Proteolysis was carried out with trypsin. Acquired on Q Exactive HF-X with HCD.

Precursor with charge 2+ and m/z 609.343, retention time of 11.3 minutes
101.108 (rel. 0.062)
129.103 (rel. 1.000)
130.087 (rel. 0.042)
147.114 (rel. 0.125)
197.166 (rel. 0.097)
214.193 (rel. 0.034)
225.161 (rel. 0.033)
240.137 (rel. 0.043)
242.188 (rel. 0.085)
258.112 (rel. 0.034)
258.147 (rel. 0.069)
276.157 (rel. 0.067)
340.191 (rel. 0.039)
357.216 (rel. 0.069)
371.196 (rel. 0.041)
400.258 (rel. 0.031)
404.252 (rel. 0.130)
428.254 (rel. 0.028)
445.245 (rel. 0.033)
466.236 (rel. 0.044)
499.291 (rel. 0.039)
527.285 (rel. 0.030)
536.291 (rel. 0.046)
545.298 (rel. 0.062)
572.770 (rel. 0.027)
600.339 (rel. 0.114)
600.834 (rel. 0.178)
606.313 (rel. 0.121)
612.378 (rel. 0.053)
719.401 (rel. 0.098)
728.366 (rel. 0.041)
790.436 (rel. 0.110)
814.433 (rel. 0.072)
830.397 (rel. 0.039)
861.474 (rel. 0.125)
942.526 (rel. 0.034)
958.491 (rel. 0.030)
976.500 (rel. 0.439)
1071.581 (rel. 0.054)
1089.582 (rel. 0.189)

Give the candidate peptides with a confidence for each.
{"KIDAAISDKEK": 0.99}

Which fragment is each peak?
147.114: y1, 276.157: y2, 404.252: y3, 606.313: y5, 719.401: y6, 790.436: y7, 861.474: y8, 976.500: y9, 1089.582: y10, 545.298: y10++, 242.188: b2, 357.216: b3, 428.254: b4, 499.291: b5, 612.378: b6, 814.433: b8, 942.526: b9, 1071.581: b10, 536.291: b10++, 129.103: y1-H2O, 130.087: y1-NH3, 258.147: y2-H2O, 958.491: y9-H2O, 225.161: b2-NH3, 340.191: b3-NH3, 527.285: b10-H2O++, 101.108: a1, 214.193: a2, 400.258: a4, 600.339: prec-H2O++, 600.834: prec-NH3++, 258.112: DAA internal, 371.196: IDAA internal

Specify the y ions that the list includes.
y1, y2, y3, y5, y6, y7, y8, y9 and y10.

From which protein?
Stromelysin-1 (MMP3, P08254), residues 387 to 397.

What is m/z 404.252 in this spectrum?
At m/z 404.252: y3, corresponding to the last 3 residues (KEK), charge 1+.